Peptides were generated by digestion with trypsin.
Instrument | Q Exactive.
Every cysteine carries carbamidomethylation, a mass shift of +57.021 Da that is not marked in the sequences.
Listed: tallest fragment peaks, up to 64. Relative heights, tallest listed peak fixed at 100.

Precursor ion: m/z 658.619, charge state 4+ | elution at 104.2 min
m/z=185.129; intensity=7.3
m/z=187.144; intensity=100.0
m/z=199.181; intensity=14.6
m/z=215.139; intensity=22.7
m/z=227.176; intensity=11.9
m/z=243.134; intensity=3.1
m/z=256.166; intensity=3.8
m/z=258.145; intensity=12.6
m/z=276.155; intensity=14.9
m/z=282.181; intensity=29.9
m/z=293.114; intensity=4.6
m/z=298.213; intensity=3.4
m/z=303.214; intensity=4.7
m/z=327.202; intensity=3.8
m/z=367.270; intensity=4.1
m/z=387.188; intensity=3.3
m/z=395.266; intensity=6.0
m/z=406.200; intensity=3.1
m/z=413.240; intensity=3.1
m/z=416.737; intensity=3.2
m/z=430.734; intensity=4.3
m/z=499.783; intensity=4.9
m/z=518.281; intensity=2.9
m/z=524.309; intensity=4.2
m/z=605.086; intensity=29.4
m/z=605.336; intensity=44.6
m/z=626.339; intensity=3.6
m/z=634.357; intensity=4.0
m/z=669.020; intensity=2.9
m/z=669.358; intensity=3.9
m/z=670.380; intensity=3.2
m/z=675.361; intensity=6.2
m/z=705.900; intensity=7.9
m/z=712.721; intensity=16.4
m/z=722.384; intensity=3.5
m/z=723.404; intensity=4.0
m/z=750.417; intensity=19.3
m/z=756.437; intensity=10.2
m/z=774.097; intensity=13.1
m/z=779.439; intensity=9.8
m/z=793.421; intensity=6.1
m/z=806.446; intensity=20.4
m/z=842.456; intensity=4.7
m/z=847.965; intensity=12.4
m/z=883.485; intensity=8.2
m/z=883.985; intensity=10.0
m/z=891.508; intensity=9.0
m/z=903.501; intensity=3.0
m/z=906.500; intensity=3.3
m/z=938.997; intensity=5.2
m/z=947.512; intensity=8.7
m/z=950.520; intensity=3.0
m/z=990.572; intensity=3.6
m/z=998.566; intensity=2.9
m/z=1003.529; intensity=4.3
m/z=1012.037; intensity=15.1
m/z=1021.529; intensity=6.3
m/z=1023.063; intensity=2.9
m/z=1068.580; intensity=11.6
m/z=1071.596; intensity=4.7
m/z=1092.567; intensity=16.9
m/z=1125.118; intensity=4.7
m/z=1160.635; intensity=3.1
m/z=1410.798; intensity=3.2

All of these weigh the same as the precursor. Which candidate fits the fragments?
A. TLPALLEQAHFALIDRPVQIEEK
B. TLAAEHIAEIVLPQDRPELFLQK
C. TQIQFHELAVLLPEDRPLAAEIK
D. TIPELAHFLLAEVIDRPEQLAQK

Pick A, TLPALLEQAHFALIDRPVQIEEK. b and y ions with a match: 21 for A, 3 for B, 0 for C and 5 for D.

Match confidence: very strong
Peak labels: 185.13 is int. AL, 187.14 is a2, 199.18 is int. LL-CO, 215.14 is b2, 227.18 is int. LL, 243.13 is int. LE, 258.15 is y2-H2O, 276.16 is y2, 282.18 is int. LPA, 298.21 is int. ALL, 387.19 is y3-H2O, 395.27 is int. LPAL, 413.24 is int. ALID, 499.78 is y8(2+), 518.28 is y4, 524.31 is int. PALLE, 605.09 is y21(4+), 605.34 is y21(4+)+i, 670.38 is y11(2+), 705.90 is y12(2+), 712.72 is y18(3+), 750.42 is y19(3+), 774.10 is y20(3+), 779.44 is y13(2+), 806.45 is y21(3+), 842.46 is y7, 847.97 is y14(2+), 883.49 is y15(2+), 883.99 is y15(2+)+i, 939.00 is y16-NH3(2+), 947.51 is y16(2+), 998.57 is y8, 1003.53 is y17-NH3(2+), 1012.04 is y17(2+), 1068.58 is y18(2+), 1125.12 is y19(2+), 1160.64 is y20(2+), 1410.80 is y12